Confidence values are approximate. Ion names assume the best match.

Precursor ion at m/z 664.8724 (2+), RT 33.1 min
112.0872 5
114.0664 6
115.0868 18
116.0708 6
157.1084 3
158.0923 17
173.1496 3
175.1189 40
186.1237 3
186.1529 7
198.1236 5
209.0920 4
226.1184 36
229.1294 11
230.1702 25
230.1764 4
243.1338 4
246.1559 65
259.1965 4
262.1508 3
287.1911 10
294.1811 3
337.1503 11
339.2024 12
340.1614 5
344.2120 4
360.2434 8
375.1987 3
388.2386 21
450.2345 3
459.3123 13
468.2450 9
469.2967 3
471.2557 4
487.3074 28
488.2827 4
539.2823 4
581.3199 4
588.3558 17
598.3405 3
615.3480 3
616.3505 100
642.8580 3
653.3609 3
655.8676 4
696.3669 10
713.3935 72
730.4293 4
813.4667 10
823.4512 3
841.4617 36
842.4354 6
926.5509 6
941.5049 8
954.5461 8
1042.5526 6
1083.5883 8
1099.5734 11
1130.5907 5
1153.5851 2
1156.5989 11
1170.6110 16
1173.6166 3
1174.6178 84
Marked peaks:
- 112.0872: immonium R-NH3
- 157.1084: y1-H2O
- 158.0923: y1-NH3
- 175.1189: y1
- 198.1236: int PQ-CO
- 226.1184: int PQ
- 229.1294: y2-NH3
- 230.1702: intact tag
- 243.1338: int LE
- 246.1559: y2
- 259.1965: a1
- 287.1911: b1
- 339.2024: int PQL
- 360.2434: a2
- 375.1987: y3
- 388.2386: b2
- 459.3123: a3
- 468.2450: int EPQL
- 469.2967: b3-H2O
- 471.2557: y8(2+)
- 487.3074: b3
- 488.2827: y4
- 539.2823: int PQLEA
- 588.3558: a4
- 598.3405: b4-H2O
- 616.3505: b4
- 655.8676: precursor-H2O(2+)
- 696.3669: y6-NH3
- 813.4667: a6
- 823.4512: b6-H2O
- 841.4617: b6
- 842.4354: y7
- 926.5509: a7
- 941.5049: y8
- 954.5461: b7
- 1042.5526: y9
- 1083.5883: b8
Peptide candidates:
* (+229.16)-GTVEPQLEAR, 99%
Modified residues: a TMT 6/10/11-plex tag on the N-terminus; Monoisotopic mass: 1327.7299 Da; Matched intensity: 65%; Backbone bonds with an ion: 8 of 9; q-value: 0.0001; From protein: Filamin-A (FLNA, P21333); Neutral mass: 1327.730 Da; Residues the ladder does not order: P5-Q6

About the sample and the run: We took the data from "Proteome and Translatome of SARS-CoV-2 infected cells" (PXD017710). The sample analysed here came from Homo sapiens. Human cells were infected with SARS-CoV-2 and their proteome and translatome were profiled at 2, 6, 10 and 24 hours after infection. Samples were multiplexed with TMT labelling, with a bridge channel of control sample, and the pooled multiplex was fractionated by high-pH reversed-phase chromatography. Sample conditions: run type: fraction series; material: cells; fraction: 1. Proteins were cut into peptides with trypsin. MS2 spectra: HCD, acquired on Q Exactive HF.